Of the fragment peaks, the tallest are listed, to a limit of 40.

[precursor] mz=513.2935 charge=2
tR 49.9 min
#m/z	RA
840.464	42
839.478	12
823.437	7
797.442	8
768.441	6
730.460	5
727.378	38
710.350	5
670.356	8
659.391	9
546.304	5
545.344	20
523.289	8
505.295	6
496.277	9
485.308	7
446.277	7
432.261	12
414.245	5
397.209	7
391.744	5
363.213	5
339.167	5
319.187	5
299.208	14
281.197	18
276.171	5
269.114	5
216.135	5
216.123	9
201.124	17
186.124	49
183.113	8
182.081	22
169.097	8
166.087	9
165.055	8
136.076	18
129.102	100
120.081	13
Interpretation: GKLGFKVNY - very high, 99%
Formula: C49H76N12O12
Precursor mass error: +1.8 ppm
Bonds covered: 6 of 8
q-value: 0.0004
Protein match: Dual E2 ubiquitin-conjugating enzyme/E3 ubiquitin-protein ligase BIRC6 (BIRC6, Q9NR09)
Position in protein: 4549-4557
Taxon: Homo sapiens
Precursor neutral mass: 1024.572 Da
Residues the ladder does not order: G1-K2, K6-V7
Ions assigned:
120.081,F immonium
136.076,Y immonium
169.097,b2-NH3
182.081,y1
186.124,b2
276.171,internal FK
281.197,b3-H2O
299.208,b3
414.245,b8-NH3 2+
432.261,internal GFKV
446.277,internal KLGF
523.289,y4
670.356,y5
710.350,y6-NH3
727.378,y6
730.460,b7
823.437,y7-NH3
840.464,y7

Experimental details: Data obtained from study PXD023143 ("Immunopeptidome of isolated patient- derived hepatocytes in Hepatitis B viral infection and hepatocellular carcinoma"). The origin of the sample is Homo sapiens. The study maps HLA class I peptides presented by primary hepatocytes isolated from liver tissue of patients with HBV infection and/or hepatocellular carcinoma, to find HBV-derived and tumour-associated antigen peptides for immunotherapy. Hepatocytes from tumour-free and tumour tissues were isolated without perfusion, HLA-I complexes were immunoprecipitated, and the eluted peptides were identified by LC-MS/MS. Sample conditions: extract: HLA-I bound peptides (immunoprecipitation). These peptides were analyzed without prior protease digestion. Data were collected with HCD fragmentation on Orbitrap Fusion Lumos.